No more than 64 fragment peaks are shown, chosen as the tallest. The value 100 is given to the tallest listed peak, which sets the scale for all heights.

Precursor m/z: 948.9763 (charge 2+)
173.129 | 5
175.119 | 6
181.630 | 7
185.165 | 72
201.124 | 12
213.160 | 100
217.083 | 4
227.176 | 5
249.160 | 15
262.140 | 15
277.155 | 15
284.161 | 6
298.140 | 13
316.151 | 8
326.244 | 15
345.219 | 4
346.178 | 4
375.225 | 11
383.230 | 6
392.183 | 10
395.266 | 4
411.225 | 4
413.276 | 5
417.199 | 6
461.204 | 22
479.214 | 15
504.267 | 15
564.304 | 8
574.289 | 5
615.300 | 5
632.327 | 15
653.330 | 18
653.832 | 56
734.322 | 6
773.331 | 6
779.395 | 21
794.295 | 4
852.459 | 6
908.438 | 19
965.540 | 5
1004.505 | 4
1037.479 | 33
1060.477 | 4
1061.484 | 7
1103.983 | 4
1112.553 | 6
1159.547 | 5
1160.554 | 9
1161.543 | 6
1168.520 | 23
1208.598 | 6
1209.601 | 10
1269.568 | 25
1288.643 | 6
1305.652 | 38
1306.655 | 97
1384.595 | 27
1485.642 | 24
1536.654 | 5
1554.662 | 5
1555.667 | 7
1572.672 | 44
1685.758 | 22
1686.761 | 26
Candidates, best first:
- YLDSIPPGQFMDSSLVK | 90%
Modified residues: none
Elemental formula: C86H133N19O27S
Bonds covered: 6 of 16
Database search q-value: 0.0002
Protein match: Cell division control protein 2-like (Cdk1, G3HVL1)
Residues: 90-106
Measured neutral mass: 1895.938 Da
Stretches of unproven order: Y1-L2, P7-F10, M11-K17
Fragment assignments:
- a2, 249.160
- b2, 277.155
- LDS-H2O internal, 298.140
- LDS internal, 316.151
- b3, 392.183
- b4-H2O, 461.204
- b4, 479.214
- b5-H2O, 574.289
- y12^2, 653.330
- y7, 779.395
- y11, 1208.598
- y12, 1305.652
Likely interfering peptide: VILSTDTMEEFQELDK [z=2] - b2 213.160, y2 262.140, b3 326.244, y3 375.225, b4 413.276, y4 504.267, y5 632.327, y7 908.438, y8 1037.479, y9 1168.520, y10 1269.568, y11 1384.595, y12 1485.642, y13 1572.672, y14 1685.758

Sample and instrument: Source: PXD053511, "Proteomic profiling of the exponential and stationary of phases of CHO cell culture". The sample was sourced from Cricetulus griseus. Recorded for this sample: strain: CHO-K1GS (non-antibody producing); material: cell pellet; medium: CD FortiCHO with 4 mM L-glutamine; treatment: cycloheximide before harvest; dose: 100 µg/ml for 5 min; time: 96 h (exponential phase). Digestion enzyme: trypsin. Precursors were fragmented using HCD; instrument: Orbitrap Eclipse.